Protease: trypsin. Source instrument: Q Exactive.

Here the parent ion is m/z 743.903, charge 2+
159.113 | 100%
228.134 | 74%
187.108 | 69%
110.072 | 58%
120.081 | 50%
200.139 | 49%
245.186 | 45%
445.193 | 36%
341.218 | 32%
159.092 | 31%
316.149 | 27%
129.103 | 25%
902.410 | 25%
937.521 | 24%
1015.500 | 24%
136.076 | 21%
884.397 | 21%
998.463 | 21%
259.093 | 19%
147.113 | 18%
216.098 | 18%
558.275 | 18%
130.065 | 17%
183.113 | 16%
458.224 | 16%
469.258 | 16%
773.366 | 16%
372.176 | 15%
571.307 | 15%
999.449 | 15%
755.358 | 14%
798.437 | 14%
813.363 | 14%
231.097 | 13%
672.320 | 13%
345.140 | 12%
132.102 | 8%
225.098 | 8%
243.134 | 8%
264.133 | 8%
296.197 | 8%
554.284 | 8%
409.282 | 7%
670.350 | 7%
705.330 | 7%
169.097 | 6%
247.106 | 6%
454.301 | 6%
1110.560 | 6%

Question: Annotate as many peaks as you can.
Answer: 132.10 y1, 245.19 y2, 187.11 b2, 316.15 b3, 445.19 b4, 558.28 b5, 672.32 b6, 773.37 b7, 902.41 b8, 1015.50 b9, 341.22 y3-H2O, 454.30 y4-H2O, 169.10 b2-H2O, 755.36 b7-H2O, 884.40 b8-H2O, 998.46 b9-NH3, 1110.56 b10-H2O, 159.11 a2, 200.14 internal LN-CO, 216.10 internal NT, 228.13 internal LN, 231.10 internal TE, 243.13 internal EL, 259.09 internal EE, 345.14 internal NTE, 372.18 internal EEL, 458.22 internal ELNT

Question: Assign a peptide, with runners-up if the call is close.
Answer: {"SVEELNTELLNLL": 0.99}

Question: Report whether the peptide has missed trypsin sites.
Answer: No missed cleavages.

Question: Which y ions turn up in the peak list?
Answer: y1 and y2.